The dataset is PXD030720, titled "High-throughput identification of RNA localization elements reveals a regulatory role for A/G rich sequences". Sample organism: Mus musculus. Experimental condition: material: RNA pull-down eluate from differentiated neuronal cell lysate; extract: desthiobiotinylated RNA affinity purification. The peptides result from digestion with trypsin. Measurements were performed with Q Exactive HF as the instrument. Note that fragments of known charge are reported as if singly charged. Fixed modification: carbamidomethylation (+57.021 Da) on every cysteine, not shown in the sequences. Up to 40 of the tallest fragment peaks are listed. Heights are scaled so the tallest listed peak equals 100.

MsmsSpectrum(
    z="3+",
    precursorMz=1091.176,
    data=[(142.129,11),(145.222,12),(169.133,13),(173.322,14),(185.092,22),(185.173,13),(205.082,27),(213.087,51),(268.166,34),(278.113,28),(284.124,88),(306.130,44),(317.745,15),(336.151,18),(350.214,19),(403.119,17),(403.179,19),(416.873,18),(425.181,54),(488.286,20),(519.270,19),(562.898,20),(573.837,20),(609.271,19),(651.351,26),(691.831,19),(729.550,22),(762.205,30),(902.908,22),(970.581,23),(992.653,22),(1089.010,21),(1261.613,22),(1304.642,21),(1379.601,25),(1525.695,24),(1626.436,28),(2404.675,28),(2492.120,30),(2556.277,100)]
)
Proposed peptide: YNFLLQEDGDTTGATPDAPVAATATAATTTTGE
Confidence in the match: 0.60
Close rivals: nothing close
Observed mass: 3270.506 Da
Peaks accounted for: y(2) at 205.082 | internal APV at 268.166 | b(2) at 278.113 | internal PDA at 284.124 | y(3) at 306.130 | b(3) at 425.181 | internal NFLL at 488.286 | y(6) at 609.271 | b(5) at 651.351 | b(12)-H2O at 1379.601